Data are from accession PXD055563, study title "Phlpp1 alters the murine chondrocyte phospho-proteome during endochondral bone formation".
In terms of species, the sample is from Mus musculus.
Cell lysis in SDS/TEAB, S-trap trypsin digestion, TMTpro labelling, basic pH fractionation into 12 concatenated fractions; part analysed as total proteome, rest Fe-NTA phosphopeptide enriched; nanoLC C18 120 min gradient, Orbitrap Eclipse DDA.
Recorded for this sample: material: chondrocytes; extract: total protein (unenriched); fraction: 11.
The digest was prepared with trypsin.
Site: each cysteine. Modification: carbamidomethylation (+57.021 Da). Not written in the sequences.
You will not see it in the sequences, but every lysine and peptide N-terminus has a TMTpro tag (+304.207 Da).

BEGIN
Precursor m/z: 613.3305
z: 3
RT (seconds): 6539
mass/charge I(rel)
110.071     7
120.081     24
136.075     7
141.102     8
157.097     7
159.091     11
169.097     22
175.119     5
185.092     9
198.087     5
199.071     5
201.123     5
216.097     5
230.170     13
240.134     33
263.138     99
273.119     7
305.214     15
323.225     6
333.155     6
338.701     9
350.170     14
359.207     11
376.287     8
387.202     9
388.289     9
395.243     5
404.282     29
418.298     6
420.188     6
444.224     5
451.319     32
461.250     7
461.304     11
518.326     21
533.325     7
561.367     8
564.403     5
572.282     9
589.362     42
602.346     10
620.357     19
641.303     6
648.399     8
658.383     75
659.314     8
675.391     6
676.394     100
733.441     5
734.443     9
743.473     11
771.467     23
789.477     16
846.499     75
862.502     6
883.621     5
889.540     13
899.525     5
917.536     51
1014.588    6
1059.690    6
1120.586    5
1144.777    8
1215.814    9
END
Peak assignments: 120.081 [F immonium]; 141.102 [int. AP-CO]; 157.097 [int. SP-CO]; 169.097 [int. AP]; 185.092 [int. SP]; 198.087 [int. QS-H2O]; 201.123 [int. SL]; 216.097 [int. QS]; 240.134 [int. APA]; 263.138 [y2]; 273.119 [int. GQS]; 305.214 [whole tag]; 333.155 [int. FGQ]; 350.170 [y3]; 376.287 [a1]; 387.202 [int. PAAF]; 404.282 [b1]; 420.188 [int. FGQS]; 444.224 [int. PAAFG]; 461.304 [b2]; 518.326 [b3]; 561.367 [a4]; 572.282 [int. PAAFGQ]; 589.362 [b4]; 648.399 [a5]; 658.383 [b5-H2O]; 676.394 [b5]; 771.467 [b6-H2O]; 789.477 [b6]; 846.499 [b7]; 889.540 [a8]; 899.525 [b8-H2O]; 917.536 [b8]; 1014.588 [b9]
Sequences that fit:
1. VGGASLGAPAAFGQSPF (very high, 99%)
Backbone bonds with an ion: 11 of 16
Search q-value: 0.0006
Source protein: Far upstream element (FUSE) binding protein 3 (Fubp3, Q3TIX6)
Position in protein: 425-441
Species: Mus musculus
Measured neutral mass: 1836.970 Da